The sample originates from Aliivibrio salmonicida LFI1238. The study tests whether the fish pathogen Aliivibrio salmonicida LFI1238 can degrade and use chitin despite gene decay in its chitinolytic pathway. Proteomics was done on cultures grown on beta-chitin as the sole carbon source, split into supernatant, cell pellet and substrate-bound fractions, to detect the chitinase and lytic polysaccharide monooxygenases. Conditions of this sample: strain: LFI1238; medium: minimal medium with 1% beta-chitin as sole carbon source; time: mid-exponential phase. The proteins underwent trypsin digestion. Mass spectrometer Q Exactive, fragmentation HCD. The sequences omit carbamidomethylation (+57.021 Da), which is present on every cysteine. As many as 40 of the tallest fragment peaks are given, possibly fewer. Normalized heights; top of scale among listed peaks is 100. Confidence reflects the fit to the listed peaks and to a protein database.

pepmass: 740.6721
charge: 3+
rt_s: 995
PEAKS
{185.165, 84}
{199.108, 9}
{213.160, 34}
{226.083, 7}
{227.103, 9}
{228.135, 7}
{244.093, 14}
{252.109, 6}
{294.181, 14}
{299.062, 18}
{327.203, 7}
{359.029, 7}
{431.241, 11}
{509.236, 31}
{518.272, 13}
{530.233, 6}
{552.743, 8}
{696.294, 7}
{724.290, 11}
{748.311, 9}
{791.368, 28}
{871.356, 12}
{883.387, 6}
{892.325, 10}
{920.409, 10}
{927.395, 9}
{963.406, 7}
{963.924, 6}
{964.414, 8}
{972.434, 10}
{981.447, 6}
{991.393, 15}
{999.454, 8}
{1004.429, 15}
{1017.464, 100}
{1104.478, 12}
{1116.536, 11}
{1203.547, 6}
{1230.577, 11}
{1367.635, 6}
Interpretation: VLNESYM(+15.99)HNVPEGSESHFK 0.99
Monoisotopic mass: 2218.9953 Da
Bond coverage: 11 of 18
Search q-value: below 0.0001
From protein: DNA-binding transcriptional regulator BolA (bolA, B6EIC2)
Location: 21-39
Precursor neutral mass: 2218.994 Da
Order not shown by the fragments: V1-L2, E4-M7, G13-E15, F18-K19
Interpreted peaks:
ion	m/z
a2	185.17
int. PE-CO	199.11
b2	213.16
int. NE-H2O	226.08
int. PE	227.10
int. LN	228.14
int. NE	244.09
int. HN	252.11
y2	294.18
b3	327.20
y3	431.24
y9++	509.24
y4	518.27
b9++	552.74
y7	791.37
y8	920.41
b17++	963.92
b8-H2O	972.43
y9-H2O	999.45
y17++	1004.43
y9	1017.46
b9	1104.48
y10	1116.54
b10	1203.55
y11	1230.58
y12	1367.64